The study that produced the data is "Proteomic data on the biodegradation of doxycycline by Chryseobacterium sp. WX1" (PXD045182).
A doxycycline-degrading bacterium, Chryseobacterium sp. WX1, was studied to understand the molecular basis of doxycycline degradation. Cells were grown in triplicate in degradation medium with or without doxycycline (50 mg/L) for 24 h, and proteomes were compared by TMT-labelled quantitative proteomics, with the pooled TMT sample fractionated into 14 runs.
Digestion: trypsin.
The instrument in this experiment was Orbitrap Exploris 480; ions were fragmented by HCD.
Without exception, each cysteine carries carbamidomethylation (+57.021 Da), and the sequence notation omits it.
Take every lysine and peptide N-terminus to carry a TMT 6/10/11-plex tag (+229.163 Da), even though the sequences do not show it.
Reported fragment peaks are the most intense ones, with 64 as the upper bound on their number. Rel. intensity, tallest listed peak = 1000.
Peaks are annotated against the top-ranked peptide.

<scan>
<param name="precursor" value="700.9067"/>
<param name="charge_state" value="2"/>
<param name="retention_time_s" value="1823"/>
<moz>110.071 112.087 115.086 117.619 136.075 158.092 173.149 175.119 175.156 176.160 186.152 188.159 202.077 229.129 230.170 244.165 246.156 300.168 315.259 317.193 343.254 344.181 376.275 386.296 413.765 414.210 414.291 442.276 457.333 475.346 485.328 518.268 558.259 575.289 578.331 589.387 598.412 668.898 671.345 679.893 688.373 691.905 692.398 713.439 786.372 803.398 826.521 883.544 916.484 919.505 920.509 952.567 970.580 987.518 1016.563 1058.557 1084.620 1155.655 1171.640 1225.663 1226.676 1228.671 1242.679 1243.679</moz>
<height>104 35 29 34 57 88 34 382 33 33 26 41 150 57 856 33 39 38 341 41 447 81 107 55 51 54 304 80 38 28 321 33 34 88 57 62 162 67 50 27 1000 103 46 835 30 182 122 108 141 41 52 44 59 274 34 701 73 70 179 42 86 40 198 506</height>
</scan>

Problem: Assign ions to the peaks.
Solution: 112.087 is imm R-NH3, 158.092 is y1-NH3, 175.119 is y1, 229.129 is y2-NH3, 230.170 is intact tag, 246.156 is y2, 300.168 is y3-NH3, 315.259 is a1, 317.193 is y3, 343.254 is b1, 386.296 is a2, 414.210 is y4-NH3, 414.291 is b2, 457.333 is a3, 485.328 is b3, 518.268 is y5, 558.259 is y6-NH3, 575.289 is y6, 598.412 is b4, 671.345 is y7-NH3, 688.373 is y7, 691.905 is p-H2O^2+, 692.398 is p-NH3^2+, 713.439 is b5, 786.372 is y8-NH3, 803.398 is y8, 826.521 is b6, 883.544 is b7, 916.484 is y9, 952.567 is b8-H2O, 970.580 is b8, 987.518 is y10, 1058.557 is y11, 1084.620 is b9, 1155.655 is b10

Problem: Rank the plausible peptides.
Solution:
- IAAIDIGSNAAR (prob. 99%)